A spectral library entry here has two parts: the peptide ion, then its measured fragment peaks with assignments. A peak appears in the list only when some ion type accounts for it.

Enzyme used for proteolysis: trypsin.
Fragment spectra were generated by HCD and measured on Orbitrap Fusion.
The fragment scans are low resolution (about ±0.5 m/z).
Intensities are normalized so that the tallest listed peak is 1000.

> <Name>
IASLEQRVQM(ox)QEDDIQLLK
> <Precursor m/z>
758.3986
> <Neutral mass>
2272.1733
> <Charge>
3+
# Peak m/z	RelativeIntensity	annotation
129.12	135	y1-H2O
147.09	154	y1
157.06	418	a2
185.10	433	b2
244.13	119	a3
254.19	130	b3-H2O
260.15	122	y2
272.15	175	b3
357.19	62	a4
367.24	42	b4-H2O
373.24	107	y3
484.30	33	y4-NH3
501.30	74	y4
502.30	30	y4 M+1
614.39	137	y5
729.44	96	y6
738.43	58	y12^2
798.54	63	b7
816.52	115	y13^2
844.44	105	y7
880.54	251	y14^2
945.12	488	y15^2
1001.63	198	y16^2
1045.13	1000	y17^2
1080.67	437	y18^2
$$$$
ID confidence: near certain, 99%